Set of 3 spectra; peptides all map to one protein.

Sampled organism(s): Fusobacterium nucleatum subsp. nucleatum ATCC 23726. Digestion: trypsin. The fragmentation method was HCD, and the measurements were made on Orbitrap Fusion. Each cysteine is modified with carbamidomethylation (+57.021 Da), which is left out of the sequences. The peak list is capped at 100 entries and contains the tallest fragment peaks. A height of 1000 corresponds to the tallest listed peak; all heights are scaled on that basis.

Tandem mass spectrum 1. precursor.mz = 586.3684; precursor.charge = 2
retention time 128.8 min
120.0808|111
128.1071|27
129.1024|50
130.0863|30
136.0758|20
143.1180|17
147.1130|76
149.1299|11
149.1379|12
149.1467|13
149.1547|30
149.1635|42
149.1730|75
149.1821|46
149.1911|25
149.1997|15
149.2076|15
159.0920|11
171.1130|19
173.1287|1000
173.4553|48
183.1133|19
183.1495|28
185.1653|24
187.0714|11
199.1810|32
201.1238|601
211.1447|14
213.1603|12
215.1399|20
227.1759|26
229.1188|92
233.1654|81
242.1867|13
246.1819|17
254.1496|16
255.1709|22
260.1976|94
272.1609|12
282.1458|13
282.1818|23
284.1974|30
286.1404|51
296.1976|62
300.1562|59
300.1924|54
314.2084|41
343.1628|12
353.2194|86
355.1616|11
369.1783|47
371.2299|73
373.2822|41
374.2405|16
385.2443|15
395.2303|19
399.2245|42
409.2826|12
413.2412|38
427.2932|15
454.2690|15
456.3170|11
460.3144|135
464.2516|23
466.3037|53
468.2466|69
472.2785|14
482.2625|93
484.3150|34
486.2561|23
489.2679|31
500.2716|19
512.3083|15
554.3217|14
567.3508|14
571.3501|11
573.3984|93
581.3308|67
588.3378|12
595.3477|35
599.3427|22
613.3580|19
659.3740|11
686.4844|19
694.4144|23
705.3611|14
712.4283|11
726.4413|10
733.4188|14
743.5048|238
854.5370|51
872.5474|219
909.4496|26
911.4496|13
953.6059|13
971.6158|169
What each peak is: [(129.1024, "y1-H2O"), (130.0863, "y1-NH3"), (143.1180, "int(GI-CO)"), (147.1130, "y1"), (171.1130, "int(GI)"), (173.1287, "a2"), (183.1133, "b2-H2O"), (185.1653, "int(IV-CO)"), (187.0714, "int(EG)"), (199.1810, "int(IL-CO)"), (201.1238, "b2"), (213.1603, "int(IV)"), (227.1759, "int(IL)"), (229.1188, "int(VE)"), (242.1867, "y2-H2O"), (260.1976, "y2"), (282.1458, "int(EGI-H2O)"), (282.1818, "b3-H2O"), (284.1974, "int(GIL)"), (286.1404, "int(VEG)"), (296.1976, "int(ILS-H2O)"), (300.1562, "int(EGI)"), (300.1924, "b3"), (314.2084, "int(ILS)"), (371.2299, "int(GILS)"), (373.2822, "y3"), (399.2245, "int(IVEG)"), (413.2412, "int(EGIL)"), (427.2932, "int(ILSI)"), (460.3144, "y4"), (468.2466, "b5-H2O"), (486.2561, "b5"), (571.3501, "a6"), (573.3984, "y5"), (581.3308, "b6-H2O"), (599.3427, "b6"), (686.4844, "y6"), (694.4144, "b7-H2O"), (712.4283, "b7"), (743.5048, "y7"), (854.5370, "y8-H2O"), (872.5474, "y8"), (953.6059, "y9-H2O"), (971.6158, "y9")]
Sequence: SIVEGILSIIK
ID confidence: confident, 99%

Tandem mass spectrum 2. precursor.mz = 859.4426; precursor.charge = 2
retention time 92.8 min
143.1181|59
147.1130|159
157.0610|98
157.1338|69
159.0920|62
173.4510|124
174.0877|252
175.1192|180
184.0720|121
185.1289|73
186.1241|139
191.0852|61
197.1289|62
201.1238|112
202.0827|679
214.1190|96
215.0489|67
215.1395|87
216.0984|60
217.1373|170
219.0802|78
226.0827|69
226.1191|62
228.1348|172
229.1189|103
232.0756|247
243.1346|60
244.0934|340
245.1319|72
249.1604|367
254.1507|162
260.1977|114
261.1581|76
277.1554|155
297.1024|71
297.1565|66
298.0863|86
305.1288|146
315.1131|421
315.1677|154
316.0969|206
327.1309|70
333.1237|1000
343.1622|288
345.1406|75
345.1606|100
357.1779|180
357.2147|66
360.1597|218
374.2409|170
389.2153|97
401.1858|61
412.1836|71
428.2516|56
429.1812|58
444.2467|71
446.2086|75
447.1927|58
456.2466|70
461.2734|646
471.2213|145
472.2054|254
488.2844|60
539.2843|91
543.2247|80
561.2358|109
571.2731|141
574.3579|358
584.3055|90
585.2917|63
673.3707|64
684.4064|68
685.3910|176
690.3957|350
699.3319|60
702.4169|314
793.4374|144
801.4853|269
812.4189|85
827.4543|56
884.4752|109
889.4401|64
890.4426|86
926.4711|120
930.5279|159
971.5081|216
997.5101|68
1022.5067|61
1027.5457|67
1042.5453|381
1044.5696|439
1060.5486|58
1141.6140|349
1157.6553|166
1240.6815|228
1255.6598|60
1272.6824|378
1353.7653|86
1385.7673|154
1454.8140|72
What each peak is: [(147.1130, "y1"), (174.0877, "a2"), (184.0720, "b2-H2O"), (191.0852, "int(SM-CO)"), (201.1238, "int(IS)"), (202.0827, "b2"), (216.0984, "int(NE-CO)"), (217.1373, "int(MI-CO)"), (219.0802, "int(SM)"), (226.0827, "int(NE-H2O)"), (228.1348, "int(IN)"), (229.1189, "int(ID)"), (244.0934, "int(NE)"), (245.1319, "int(MI)"), (260.1977, "y2"), (297.1565, "int(ISN-H2O)"), (305.1288, "a3"), (315.1131, "b3-H2O"), (315.1677, "int(ISN)"), (316.0969, "b3-NH3"), (333.1237, "b3"), (343.1622, "int(DIN)"), (357.1779, "int(INE)"), (357.2147, "y3-NH3"), (360.1597, "int(MID)"), (374.2409, "y3"), (428.2516, "int(VQIS)"), (429.1812, "b4-NH3"), (444.2467, "y4-NH3"), (446.2086, "b4"), (447.1927, "int(SMID)"), (456.2466, "int(IDIN)"), (461.2734, "y4"), (471.2213, "int(NEVQ)"), (472.2054, "int(DINE)"), (543.2247, "b5-H2O"), (561.2358, "b5"), (574.3579, "y5"), (684.4064, "y6-H2O"), (685.3910, "y6-NH3"), (702.4169, "y6"), (801.4853, "y7"), (930.5279, "y8"), (1027.5457, "y9-NH3"), (1044.5696, "y9"), (1157.6553, "y10"), (1255.6598, "y11-NH3"), (1272.6824, "y11"), (1385.7673, "y12")]
Sequence: NSMIDINEVQISNLK
ID confidence: confident, 99%
Another precursor seems to contribute: YLENMTQDQTLVVASGHPTGLFR, charge 3, m/z 859.76; its peaks: y1 175.1192, b2 277.1554, y6 690.3957, y7 827.4543, y8 884.4752, y9 971.5081, y10 1042.5453, y11 1141.6140, y12 1240.6815, y13 1353.7653, y14 1454.8140

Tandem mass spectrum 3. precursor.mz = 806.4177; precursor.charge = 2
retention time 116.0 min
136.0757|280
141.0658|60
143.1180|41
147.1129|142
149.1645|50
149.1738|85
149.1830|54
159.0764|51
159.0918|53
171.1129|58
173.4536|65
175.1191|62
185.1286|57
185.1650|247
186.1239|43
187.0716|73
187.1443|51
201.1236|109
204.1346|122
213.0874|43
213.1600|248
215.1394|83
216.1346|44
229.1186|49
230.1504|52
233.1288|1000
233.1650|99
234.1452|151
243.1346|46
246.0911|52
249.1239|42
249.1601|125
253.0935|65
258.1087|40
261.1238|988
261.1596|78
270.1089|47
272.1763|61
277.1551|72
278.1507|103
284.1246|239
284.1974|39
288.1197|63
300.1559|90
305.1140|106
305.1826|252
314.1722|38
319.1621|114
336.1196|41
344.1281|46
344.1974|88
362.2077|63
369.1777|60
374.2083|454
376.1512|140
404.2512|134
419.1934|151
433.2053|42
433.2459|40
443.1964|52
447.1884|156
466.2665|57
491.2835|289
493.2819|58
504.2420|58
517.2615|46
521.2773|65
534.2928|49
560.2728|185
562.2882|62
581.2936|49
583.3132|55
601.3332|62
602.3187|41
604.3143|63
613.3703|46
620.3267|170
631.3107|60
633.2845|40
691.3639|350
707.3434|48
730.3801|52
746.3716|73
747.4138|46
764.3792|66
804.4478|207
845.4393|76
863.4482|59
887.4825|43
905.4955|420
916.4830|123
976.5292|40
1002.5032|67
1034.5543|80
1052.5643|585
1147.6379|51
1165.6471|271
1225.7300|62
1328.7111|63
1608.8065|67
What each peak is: [(136.0757, "imm(Y)"), (147.1129, "y1"), (159.0764, "a2"), (187.0716, "b2"), (216.1346, "y2-H2O"), (234.1452, "y2"), (270.1089, "int(AES-H2O)"), (284.1246, "b3"), (288.1197, "int(AES)"), (305.1826, "y3"), (314.1722, "int(LAE)"), (344.1974, "int(LFT-H2O)"), (362.2077, "int(LFT)"), (374.2083, "int(PYL)"), (376.1512, "int(DPY)"), (404.2512, "y4"), (419.1934, "a4"), (433.2459, "int(FTLA)"), (447.1884, "b4"), (491.2835, "y5"), (521.2773, "int(PYLF)"), (560.2728, "b5"), (602.3187, "y6-H2O"), (620.3267, "y6"), (691.3639, "y7"), (707.3434, "b6"), (804.4478, "y8"), (887.4825, "y9-H2O"), (905.4955, "y9"), (1034.5543, "y10-H2O"), (1052.5643, "y10"), (1147.6379, "y11-H2O"), (1165.6471, "y11"), (1328.7111, "y12")]
Sequence: ADPYLFTLAESVASK
ID confidence: confident, 99%

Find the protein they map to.
adenosylhomocysteine nucleosidase (mtnN, D5RA59).

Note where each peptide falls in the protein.
NSMIDINEVQISNLK (18-32), ADPYLFTLAESVASK (123-137), SIVEGILSIIK (223-233).

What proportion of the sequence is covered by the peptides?
Out of 233 residues, 41; that is 18%.